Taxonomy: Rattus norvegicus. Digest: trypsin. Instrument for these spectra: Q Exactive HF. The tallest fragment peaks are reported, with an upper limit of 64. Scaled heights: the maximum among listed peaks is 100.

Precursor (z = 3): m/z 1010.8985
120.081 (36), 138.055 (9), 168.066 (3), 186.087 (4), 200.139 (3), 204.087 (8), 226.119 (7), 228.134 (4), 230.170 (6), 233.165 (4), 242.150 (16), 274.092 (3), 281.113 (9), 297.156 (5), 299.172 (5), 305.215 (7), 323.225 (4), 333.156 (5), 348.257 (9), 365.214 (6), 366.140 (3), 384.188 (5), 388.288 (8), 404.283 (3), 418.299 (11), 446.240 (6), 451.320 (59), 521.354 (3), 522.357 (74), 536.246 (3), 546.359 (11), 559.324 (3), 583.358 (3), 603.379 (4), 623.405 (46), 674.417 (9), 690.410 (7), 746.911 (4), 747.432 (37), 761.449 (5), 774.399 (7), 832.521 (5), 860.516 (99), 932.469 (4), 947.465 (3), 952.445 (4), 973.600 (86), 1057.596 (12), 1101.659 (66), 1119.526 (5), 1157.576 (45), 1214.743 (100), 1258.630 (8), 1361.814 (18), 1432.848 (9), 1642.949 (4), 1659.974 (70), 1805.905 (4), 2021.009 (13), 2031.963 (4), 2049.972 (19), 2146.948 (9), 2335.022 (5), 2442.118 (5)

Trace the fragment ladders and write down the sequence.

The precursor has m/z 1010.8985 and charge 3+, which gives a neutral mass of 3029.674 Da.

y ladder, starting at 19.018 for water plus a proton, read from the C-terminus:
y1 451.320: +432.302 = K(+304.21)
y2 522.357: +71.037 = A
y3 623.405: +101.048 = T
y4 774.399: +150.994 = C(+47.98)
y6 932.469: +158.070 = tentatively A + S, or G + T, order unknown
y8 1157.576: +225.107 = tentatively P + Q, order unknown
y9 1258.630: +101.054 = T
How far from the last y ion to MH+? 1772.05 = residues not identified by this step

b series (read from the N-terminus; start 1.007, a proton):
b1 418.299: +417.292 = L/I with the terminal +304.21
b2 546.359: +128.060 = Q
b3 603.379: +57.020 = G
b4 690.410: +87.031 = S
b5 747.432: +57.022 = G
b6 860.516: +113.084 = L/I
b7 973.600: +113.084 = L/I
b8 1101.659: +128.059 = Q
b9 1214.743: +113.084 = L/I
b10 1361.814: +147.071 = F
b11 1432.848: +71.034 = A
b13 1659.974: +227.126 = tentatively A + R, or L/I + N, or Q + V, order unknown

The complement of y 1258.630 lies 113.08 from b 1659.974: L/I

The steps fix (tmtpro)-LQGSGLLQLFA<gap 227.126>LT<gap 225.107><gap 158.070>C(triox)TAK(tmtpro), where a mass stands for residues that they leave open. L is written for L/I.

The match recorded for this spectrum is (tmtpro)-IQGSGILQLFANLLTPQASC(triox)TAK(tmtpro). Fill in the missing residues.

- NL: calculated 227.127, observed 227.126
- PQ: calculated 225.111, observed 225.107
- AS: calculated 158.069, observed 158.070
Calculated mass 3029.672 Da; observed 3029.674 Da.

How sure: highly likely, 90%
Ions assigned:
120.081 → imm(F)
186.087 → int(QG)
200.139 → int(NL-28)
226.119 → int(PQ)
228.134 → int(NL)
242.150 → int(LQ)
297.156 → int(PQA)
299.172 → int(ANL)
305.215 → intact tag
333.156 → int(FAN)
384.188 → int(PQAS)
418.299 → b1
446.240 → int(LFAN)
451.320 → y1
522.357 → y2
546.359 → b2
603.379 → b3
623.405 → y3
690.410 → b4
747.432 → b5
774.399 → y4
832.521 → a6
860.516 → b6
932.469 → y6
973.600 → b7
1101.659 → b8
1157.576 → y8
1214.743 → b9
1258.630 → y9
1361.814 → b10
1432.848 → b11
1642.949 → b13-17
1659.974 → b13